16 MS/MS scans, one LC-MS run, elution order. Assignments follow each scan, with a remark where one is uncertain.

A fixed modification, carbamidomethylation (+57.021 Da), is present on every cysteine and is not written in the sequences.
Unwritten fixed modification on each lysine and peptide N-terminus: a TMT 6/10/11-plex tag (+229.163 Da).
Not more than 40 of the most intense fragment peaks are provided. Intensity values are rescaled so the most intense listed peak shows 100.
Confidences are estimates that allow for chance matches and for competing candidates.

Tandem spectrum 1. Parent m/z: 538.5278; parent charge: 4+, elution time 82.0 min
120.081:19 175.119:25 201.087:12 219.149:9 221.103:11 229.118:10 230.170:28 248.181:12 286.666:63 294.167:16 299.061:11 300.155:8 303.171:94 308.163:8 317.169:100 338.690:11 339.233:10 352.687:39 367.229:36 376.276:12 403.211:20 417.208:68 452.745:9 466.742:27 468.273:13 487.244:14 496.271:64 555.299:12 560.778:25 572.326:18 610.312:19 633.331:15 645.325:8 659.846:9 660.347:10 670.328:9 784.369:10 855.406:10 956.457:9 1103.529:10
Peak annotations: b3^2+ (317.169), b5^2+ (417.208), b2 (496.271), y5^2+ (286.666), b4^2+ (352.687), b1 (367.229), whole tag (230.170), b6^2+ (466.742), y1 (175.119), y10^2+ (560.778), y11^2+ (610.312), Imm-F (120.081), y5 (572.326), b3 (633.331), y9^2+ (487.244), a2 (468.273), int. AE (201.087), y5-NH3 (555.299), int. EV (229.118), y12^2+ isotope (660.347), y7-NH3 (784.369), y8-NH3 (855.406), y10-NH3 (1103.529), a1 (339.233), y9-NH3 (956.457), y12^2+ (659.846), y6-NH3 (670.328), int. AEV (300.155), b3-H2O^2+ (308.163)
Peptide: HEHAEVVFTANDSGPRR
Conf.: near certain, 99%

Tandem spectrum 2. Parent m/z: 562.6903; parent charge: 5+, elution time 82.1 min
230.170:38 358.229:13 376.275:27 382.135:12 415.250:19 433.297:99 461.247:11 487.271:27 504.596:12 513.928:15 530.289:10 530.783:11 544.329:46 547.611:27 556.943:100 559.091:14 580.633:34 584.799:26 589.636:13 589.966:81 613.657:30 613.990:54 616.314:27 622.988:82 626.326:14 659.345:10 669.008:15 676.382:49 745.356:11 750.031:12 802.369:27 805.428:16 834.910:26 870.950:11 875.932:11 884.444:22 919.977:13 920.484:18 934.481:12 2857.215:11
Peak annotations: b12^3+ (556.943), y2 (433.297), b14^3+ (622.988), b13^3+ (589.966), y4 (676.382), y3-NH3 (544.329), whole tag (230.170), y1 (376.275), b4 (616.314), b3 (487.271), b12^2+ (834.910), b8-NH3^2+ (584.799), b13^2+ (884.444), y5 (805.428), b11^3+ (513.928), prec-NH3^5+ (559.091), y9-H2O^2+ (626.326), b2 (358.229), int. HED (382.135), b17^3+ (750.031), b5 (745.356), b13-NH3^2+ (875.932)
Peptide: AGEEERRQPQEEVVHEDQGK isolated at M+1
Conf.: near certain, 99%

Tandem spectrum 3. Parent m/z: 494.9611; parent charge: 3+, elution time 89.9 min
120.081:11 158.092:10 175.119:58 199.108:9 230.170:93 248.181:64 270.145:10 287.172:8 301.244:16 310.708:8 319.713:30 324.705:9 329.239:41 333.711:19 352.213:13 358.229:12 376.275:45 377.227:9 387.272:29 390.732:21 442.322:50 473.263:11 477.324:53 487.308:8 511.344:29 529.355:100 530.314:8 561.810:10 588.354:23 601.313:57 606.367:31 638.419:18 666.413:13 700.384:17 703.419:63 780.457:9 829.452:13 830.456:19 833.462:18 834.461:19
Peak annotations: b3 (529.355), whole tag (230.170), y4 (703.419), y2 (477.324), b2 (442.322), y1 (376.275), b1 (329.239), y3 (606.367), b3-H2O (511.344), y3-H2O (588.354), b5^2+ (390.732), b4^2+ (333.711), a4 (638.419), a1 (301.244), y4^2+ (352.213), b4 (666.413), b5 (780.457), b4-H2O^2+ (324.705)
Peptide: VISHNPETK
Conf.: near certain, 99%

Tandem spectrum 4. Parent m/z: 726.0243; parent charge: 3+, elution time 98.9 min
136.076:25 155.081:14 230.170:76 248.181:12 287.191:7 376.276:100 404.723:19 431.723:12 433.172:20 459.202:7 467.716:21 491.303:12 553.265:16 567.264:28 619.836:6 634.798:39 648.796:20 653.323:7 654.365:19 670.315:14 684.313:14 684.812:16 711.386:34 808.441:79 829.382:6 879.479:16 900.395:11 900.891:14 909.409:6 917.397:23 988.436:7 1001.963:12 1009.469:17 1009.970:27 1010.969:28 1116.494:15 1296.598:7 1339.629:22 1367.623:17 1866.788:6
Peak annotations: y1 (376.276), y5 (808.441), whole tag (230.170), y4 (711.386), b8^2+ (567.264), Imm-Y (136.076), b6-NH3 (917.397), y10-NH3 (1339.629), b6^2+ (467.716), b9^2+ (648.796), int. PGYD (433.172), y3 (654.365), y5^2+ (404.723), b10 (1367.623), b10^2+ isotope (684.812), y6 (879.479), b8-NH3 (1116.494), b10^2+ (684.313), b14^2+ isotope (900.891), y10-NH3^2+ (670.315), int. PG (155.081), y2 (491.303), b14^2+ (900.395), b6-NH3^2+ (459.202), b1 (287.191), b7-NH3 (988.436)
Peptide: GSCERDAQYAPGYDK isolated at M+1
Conf.: near certain, 99%

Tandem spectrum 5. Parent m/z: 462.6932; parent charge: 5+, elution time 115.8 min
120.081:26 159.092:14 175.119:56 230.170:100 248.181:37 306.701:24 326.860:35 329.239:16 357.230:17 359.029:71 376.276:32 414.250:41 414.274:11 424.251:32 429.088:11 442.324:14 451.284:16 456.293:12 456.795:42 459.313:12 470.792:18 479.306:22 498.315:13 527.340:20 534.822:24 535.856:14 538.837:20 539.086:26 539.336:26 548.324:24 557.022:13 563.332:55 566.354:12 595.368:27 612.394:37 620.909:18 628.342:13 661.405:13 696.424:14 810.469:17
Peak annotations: whole tag (230.170), y1 (175.119), b8^2+ (563.332), b5^2+ (414.250), y5 (612.394), y5-NH3 (595.368), b7^2+ (534.822), y5^2+ (306.701), y7-NH3^2+ (527.340), y9^2+ (620.909), b6^2+ (470.792), b4^2+ (357.230), b5-NH3 (810.469), b1 (329.239), y7^2+ (535.856), b4-NH3 (696.424), b2 (442.324), y4-NH3 (498.315), b11^3+ (566.354), int. TK (459.313), y9^3+ (414.274)
Peptide: VLRDNIQGITKPAIRR isolated at M+1
Conf.: near certain, 99%

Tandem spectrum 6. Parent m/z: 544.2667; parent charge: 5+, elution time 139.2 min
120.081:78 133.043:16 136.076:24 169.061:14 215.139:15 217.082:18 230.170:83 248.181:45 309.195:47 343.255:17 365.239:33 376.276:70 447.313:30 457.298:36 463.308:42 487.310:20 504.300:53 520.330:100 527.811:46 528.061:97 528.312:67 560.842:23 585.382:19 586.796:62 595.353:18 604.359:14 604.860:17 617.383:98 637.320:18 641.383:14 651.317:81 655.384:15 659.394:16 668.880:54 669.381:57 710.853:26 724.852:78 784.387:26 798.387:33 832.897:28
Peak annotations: y3 (520.330), y4 (617.383), whole tag (230.170), b8^2+ (651.317), Imm-F (120.081), b9^2+ (724.852), y1 (376.276), b7^2+ (586.796), y4^2+ (309.195), y2 (463.308), b2 (457.298), b10^2+ (798.387), b11-H2O^2+ (832.897), int. SE (217.082), b1 (343.255), Imm-C(cam) (133.043)
Peptide: INHCRFDEFFSEGCAPGSK isolated at M+1
Conf.: near certain, 99%

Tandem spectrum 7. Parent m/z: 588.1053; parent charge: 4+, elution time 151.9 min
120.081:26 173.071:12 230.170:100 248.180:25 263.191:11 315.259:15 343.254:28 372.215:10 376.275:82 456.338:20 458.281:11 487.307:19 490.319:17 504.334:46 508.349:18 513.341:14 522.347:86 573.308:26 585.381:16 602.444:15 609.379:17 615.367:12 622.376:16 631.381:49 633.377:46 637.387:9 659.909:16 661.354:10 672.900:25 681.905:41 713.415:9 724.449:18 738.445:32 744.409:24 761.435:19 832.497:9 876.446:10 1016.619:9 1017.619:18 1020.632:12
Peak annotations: whole tag (230.170), b5^2+ (522.347), y1 (376.275), b6^2+ (631.381), y2 (504.334), y3 (633.377), b7^2+ (681.905), b8^2+ (738.445), b1 (343.254), b7-H2O^2+ (672.900), y4-NH3 (744.409), b2 (456.338), y4 (761.435), y2-NH3 (487.307), b3 (585.381), b6-H2O^2+ (622.376), a1 (315.259), b5-H2O^2+ (513.341), y3-H2O (615.367), y4-H2O^2+ (372.215), y9^2+ (832.497)
Peptide: LLETKW[+31.9898]TLLQEQK
Conf.: very likely, 90%

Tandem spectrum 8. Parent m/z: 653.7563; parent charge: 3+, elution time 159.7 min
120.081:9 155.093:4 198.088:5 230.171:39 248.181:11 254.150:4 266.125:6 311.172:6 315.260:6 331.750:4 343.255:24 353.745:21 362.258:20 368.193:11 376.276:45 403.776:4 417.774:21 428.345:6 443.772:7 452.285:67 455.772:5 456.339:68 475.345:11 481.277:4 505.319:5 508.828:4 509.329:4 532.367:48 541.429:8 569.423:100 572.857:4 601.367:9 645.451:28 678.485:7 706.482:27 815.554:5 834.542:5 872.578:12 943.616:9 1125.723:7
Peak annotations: b3 (569.423), b2 (456.339), b6^2+ (452.285), y3 (532.367), y1 (376.276), whole tag (230.171), y4 (645.451), b4 (706.482), b1 (343.255), b5^2+ (417.774), b4^2+ (353.745), y7 (872.578), y2 (475.345), b10^2+ (601.367), y8 (943.616), a3 (541.429), a4 (678.485), y10 (1125.723), b6-NH3^2+ (443.772), a1 (315.260), int. HQ (266.125), int. QS[-18.0106]L (311.172), a2 (428.345), y6 (815.554), b5 (834.542), int. QS[-18.0106] (198.088), b7^2+ isotope (509.329), int. S[-18.0106]LA (254.150), b9^2+ (572.857), b7^2+ (508.828)
Peptide: LLIHQS[-18.0106]LAGGIIGVK
Conf.: very likely, 90%

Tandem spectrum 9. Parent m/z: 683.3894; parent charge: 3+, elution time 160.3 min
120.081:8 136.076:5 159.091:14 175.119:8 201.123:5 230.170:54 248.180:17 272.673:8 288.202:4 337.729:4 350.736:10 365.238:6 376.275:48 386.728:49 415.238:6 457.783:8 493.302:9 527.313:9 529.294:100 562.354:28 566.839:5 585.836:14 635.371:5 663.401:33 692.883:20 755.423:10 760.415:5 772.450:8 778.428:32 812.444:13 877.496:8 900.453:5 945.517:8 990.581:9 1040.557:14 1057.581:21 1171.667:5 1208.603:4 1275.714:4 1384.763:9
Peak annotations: b8^2+ (529.294), whole tag (230.170), b5^2+ (386.728), y1 (376.275), y3 (663.401), y4 (778.428), y2 (562.354), b8 (1057.581), b11^2+ (692.883), Imm-W (159.091), b9^2+ (585.836), b8-NH3 (1040.557), b6-NH3 (812.444), b5-NH3 (755.423), y6 (990.581), b3-NH3 (527.313), b11 (1384.763), b5 (772.450), y5 (877.496), b3^2+ (272.673), b6^2+ (415.238), y4-H2O (760.415), b10^2+ (635.371), y9 (1275.714)
Peptide: GTRLDGLDLVDTWK isolated at M+1
Conf.: near certain, 99%

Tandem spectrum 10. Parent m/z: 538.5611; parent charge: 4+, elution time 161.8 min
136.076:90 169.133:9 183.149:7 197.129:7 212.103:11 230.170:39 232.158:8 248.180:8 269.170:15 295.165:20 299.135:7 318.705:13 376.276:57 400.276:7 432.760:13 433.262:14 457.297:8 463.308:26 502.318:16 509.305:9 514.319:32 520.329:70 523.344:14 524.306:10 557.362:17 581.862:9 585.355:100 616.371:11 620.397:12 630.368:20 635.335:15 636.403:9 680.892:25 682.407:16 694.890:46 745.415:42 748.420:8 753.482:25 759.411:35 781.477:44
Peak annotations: Imm-Y (136.076), y3 (520.329), y1 (376.276), b9^2+ (694.890), whole tag (230.170), b10^2+ (759.411), y2 (463.308), b8^2+ (630.368), y3-H2O (502.318), b3 (635.335), b6^2+ (509.305), b4 (748.420), y2^2+ (232.158)
Peptide: YNQLLRIEEELGSK isolated at M+1
Conf.: near certain, 99%

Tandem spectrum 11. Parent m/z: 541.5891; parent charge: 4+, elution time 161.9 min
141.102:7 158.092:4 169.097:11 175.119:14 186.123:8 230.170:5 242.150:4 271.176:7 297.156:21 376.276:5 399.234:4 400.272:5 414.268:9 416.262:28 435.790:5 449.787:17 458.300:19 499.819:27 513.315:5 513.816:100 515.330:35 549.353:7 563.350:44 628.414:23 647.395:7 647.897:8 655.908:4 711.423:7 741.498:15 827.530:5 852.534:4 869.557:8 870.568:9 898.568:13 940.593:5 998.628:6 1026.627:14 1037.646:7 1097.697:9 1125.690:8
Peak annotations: b8^2+ (513.816), b9^2+ (563.350), y5 (515.330), y4 (416.262), y6 (628.414), int. PAQ (297.156), b7^2+ (449.787), y7 (741.498), b8 (1026.627), y1 (175.119), b7 (898.568), int. PA (169.097), a9 (1097.697), b6^2+ (414.268), a7 (870.568), b9 (1125.690), y8 (869.557), b11^2+ isotope (647.897), int. PA-CO (141.102), b11^2+ (647.395), b12^2+ (711.423), y2-NH3 (271.176), y10 (1037.646), a8 (998.628), y9 (940.593), whole tag (230.170), b6 (827.530), y8-NH3 (852.534), y4-NH3 (399.234), y1-NH3 (158.092), int. QL (242.150)
Peptide: RLTVGAAQVPAQLLVGALR isolated at M+1
Conf.: near certain, 99%

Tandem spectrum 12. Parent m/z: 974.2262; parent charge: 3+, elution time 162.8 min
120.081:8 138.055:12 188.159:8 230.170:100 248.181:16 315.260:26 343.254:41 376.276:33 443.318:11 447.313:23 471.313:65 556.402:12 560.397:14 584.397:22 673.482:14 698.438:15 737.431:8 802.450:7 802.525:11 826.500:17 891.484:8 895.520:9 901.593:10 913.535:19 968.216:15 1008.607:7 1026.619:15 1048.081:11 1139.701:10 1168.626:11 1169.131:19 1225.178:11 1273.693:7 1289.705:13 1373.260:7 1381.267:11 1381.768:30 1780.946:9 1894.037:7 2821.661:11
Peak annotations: whole tag (230.170), b2 (471.313), b1 (343.254), y1 (376.276), a1 (315.260), y2 (447.313), b3 (584.397), b6 (913.535), y18^2+ isotope (1169.131), b5 (826.500), prec-NH3^3+ (968.216), b4 (698.438), b7 (1026.619), y3 (560.397), y4 (673.482), a3 (556.402), y18^2+ (1168.626), a2 (443.318), y19^2+ (1225.178), y5 (802.525), y6 (901.593), b8 (1139.701), y13 (1780.946), b6-H2O (895.520), Imm-F (120.081), y11^2+ (737.431), y14 (1894.037), b7-H2O (1008.607)
Peptide: LQINQSIIFCNSSQRVELLAK isolated at M+1
Conf.: near certain, 98%

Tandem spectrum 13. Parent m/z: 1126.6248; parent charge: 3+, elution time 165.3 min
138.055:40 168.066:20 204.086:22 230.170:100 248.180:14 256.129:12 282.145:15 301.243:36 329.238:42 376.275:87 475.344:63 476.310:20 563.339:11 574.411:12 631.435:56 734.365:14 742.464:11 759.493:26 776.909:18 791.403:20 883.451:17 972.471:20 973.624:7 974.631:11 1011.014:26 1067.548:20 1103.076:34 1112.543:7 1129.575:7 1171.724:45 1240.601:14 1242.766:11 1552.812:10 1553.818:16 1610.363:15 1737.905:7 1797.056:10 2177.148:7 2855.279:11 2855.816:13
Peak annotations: whole tag (230.170), y1 (376.275), y2 (475.344), y4 (631.435), y9 (1171.724), b1 (329.238), a1 (301.243), b18^2+ (1103.076), y5 (759.493), b16^2+ (1011.014), b6 (972.471), b17^2+ (1067.548), b2 (476.310), b11^2+ (791.403), b13^2+ (883.451), int. PSP (282.145), int. PGT (256.129), y3 (574.411), y10 (1242.766), b3 (563.339), y5-NH3 (742.464), y7 isotope (974.631), y7 (973.624)
Peptide: VFSYMDRQPN[+0.9840]LPSPGTLAPTTLQGVVK isolated at M+2
Conf.: toss-up, 50%
Other contenders: VFSYMDRQ[+0.9840]PNLPSPGTLAPTTLQGVVK isolated at M+2 - toss-up, 40%

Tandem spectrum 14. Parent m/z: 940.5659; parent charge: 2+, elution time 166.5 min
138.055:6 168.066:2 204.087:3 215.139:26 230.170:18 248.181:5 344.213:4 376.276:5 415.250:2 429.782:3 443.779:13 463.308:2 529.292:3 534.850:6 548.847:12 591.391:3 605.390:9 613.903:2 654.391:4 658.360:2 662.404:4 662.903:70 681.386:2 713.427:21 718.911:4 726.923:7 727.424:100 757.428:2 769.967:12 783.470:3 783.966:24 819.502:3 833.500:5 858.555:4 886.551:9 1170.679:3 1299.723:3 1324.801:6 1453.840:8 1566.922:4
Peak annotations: b9^2+ (727.424), b8^2+ (662.903), y2 (215.139), b10^2+ (783.966), whole tag (230.170), b6^2+ (548.847), b4 (886.551), b7^2+ (605.390), b9 (1453.840), b8 (1324.801), b11^2+ (833.500), b9-NH3^2+ (718.911), b10 (1566.922), b1 (344.213), b8-NH3^2+ (654.391), a4 (858.555), b3 (529.292), b2 (415.250), int. PLLDEI (681.386)
Peptide: NANKPLLDEIVPV
Conf.: near certain, 99%

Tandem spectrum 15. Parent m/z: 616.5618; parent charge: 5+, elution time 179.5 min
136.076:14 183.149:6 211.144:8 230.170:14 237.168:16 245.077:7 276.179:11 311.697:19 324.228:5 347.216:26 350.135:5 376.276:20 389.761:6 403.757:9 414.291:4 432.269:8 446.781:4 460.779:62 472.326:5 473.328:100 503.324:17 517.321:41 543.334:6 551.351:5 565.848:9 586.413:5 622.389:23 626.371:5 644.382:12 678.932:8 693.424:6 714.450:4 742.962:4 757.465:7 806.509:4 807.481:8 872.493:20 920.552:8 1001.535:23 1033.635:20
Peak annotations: y2 (473.328), b8^2+ (460.779), b9^2+ (517.321), b5^2+ (347.216), b4 (622.389), y1 (376.276), b9 (1033.635), b4^2+ (311.697), int. YIIL (503.324), y2^2+ (237.168), Imm-Y (136.076), whole tag (230.170), b3^2+ (276.179), b6^2+ (403.757), b10^2+ (565.848), b8 (920.552), b7^2+ (432.269), b12^2+ (678.932), b15^2+ (807.481), int. IP (211.144), b5 (693.424), int. IP-CO (183.149), b3 (551.351), y3 (586.413), int. GEY (350.135), int. IPL (324.228), b2 (414.291), b14^2+ (742.962), b13^2+ (714.450), b6 (806.509)
Peptide: ALHAAIGGIPLLAGEYIILCSEIPK isolated at M+1
Conf.: near certain, 99%

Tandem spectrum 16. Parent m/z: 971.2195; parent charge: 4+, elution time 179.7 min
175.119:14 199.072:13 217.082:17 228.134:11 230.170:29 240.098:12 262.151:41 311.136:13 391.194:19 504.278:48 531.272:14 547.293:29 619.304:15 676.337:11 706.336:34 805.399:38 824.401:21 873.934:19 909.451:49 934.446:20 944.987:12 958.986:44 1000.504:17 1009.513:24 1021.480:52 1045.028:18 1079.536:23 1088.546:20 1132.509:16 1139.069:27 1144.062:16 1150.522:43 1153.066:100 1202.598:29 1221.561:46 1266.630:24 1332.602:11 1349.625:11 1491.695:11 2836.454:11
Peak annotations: b19^2+ (1153.066), y9 (1021.480), b14^2+ (909.451), y4 (504.278), y11 (1221.561), b15^2+ (958.986), y10 (1150.522), y2 (262.151), y7 (805.399), y6 (706.336), b20^2+ (1202.598), whole tag (230.170), b3 (547.293), b21^2+ (1266.630), b16^2+ (1009.513), b18-H2O^2+ (1079.536), b12^2+ (824.401), y8 (934.446), b18^2+ (1088.546), b13^2+ (873.934), y3 (391.194), b17^2+ (1045.028), int. TD (217.082), b16-H2O^2+ (1000.504), b19-H2O^2+ (1144.062), y10-H2O (1132.509), y5 (619.304), y1 (175.119), int. TD-H2O (199.072), y12-NH3 (1332.602), b11 (1491.695), int. VQ (228.134), y12 (1349.625), b4 (676.337)
Peptide: TTDEELSELEDRVAVTASEVQQAESEVSDIESR isolated at M+1
Conf.: near certain, 98%

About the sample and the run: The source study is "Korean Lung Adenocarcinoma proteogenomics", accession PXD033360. Taxonomy: Homo sapiens. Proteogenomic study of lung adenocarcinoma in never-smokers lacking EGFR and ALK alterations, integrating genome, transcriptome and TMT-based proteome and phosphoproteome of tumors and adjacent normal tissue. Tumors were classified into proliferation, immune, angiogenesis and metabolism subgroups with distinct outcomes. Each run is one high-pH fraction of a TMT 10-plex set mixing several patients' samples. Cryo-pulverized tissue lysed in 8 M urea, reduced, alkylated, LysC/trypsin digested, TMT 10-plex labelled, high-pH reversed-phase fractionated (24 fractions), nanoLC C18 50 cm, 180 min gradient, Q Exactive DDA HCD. Sample details: material: lung tissue; clinical group: never-smoker lung adenocarcinoma without EGFR or ALK alteration; extract: tryptic peptides, high-pH reversed-phase fraction, global proteome; fraction: 22. Proteolysis: trypsin. Acquisition details: instrument Q Exactive, fragmentation HCD.